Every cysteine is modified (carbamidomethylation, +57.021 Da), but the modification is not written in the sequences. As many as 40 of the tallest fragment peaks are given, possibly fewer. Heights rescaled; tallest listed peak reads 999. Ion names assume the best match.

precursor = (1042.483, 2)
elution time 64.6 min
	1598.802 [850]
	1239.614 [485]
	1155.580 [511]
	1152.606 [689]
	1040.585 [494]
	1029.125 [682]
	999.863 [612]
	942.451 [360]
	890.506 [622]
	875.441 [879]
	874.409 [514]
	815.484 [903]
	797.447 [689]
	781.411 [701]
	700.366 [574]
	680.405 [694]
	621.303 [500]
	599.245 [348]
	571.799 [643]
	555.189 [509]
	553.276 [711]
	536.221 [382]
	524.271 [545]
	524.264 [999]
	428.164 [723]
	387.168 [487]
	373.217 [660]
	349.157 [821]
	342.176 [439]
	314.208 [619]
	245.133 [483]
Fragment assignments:
524.27,y4
1155.58,y9
1598.80,y13
599.25,b5
Matches:
  [Gln->pyro-Glu]-QDCVLDSQLFEEIVDYK 0.90
Calculated monoisotopic mass: 2082.9456 Da | Matched intensity: 12% | Neutral mass: 2082.951 Da

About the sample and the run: The material is from Arabidopsis thaliana. The sample: extract: IgG bead affinity purification, in-gel tryptic digest. The enzyme used for digestion was trypsin. Analysis was carried out on maXis.